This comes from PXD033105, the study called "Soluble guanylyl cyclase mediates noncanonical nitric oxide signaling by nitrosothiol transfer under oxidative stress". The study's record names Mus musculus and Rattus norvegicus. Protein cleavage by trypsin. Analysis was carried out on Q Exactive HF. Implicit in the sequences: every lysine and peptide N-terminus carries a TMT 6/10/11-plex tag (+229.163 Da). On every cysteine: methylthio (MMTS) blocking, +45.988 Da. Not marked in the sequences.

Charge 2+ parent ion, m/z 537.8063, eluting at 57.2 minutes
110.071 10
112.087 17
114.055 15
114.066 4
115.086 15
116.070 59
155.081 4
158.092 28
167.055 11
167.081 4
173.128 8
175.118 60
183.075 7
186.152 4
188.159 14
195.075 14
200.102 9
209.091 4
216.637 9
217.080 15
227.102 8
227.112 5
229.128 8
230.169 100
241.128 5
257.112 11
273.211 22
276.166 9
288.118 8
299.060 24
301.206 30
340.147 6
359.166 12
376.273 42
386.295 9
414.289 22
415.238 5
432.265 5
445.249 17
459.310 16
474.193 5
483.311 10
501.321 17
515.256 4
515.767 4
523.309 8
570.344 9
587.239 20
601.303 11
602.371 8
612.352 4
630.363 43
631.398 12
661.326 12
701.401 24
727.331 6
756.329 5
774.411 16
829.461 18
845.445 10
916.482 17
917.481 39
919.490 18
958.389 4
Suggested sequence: ALSEAQAR
Confidence in the match: near certain
Precursor mass error: -4.8 ppm | Matched intensity: 47% | Bond coverage: 7 of 7 | Neutral mass: 1073.598 Da | Stretches of unproven order: none
Fragment annotation: 112.087 is immonium R-NH3 | 158.092 is y(1)-NH3 | 175.118 is y(1) | 229.128 is y(2)-NH3 | 230.169 is tag ion | 273.211 is a(1) | 288.118 is internal-SEA | 301.206 is b(1) | 386.295 is a(2) | 414.289 is b(2) | 445.249 is y(4) | 483.311 is b(3)-H2O | 501.321 is b(3) | 602.371 is a(4) | 612.352 is b(4)-H2O | 630.363 is b(4) | 661.326 is y(6) | 701.401 is b(5) | 774.411 is y(7) | 829.461 is b(6)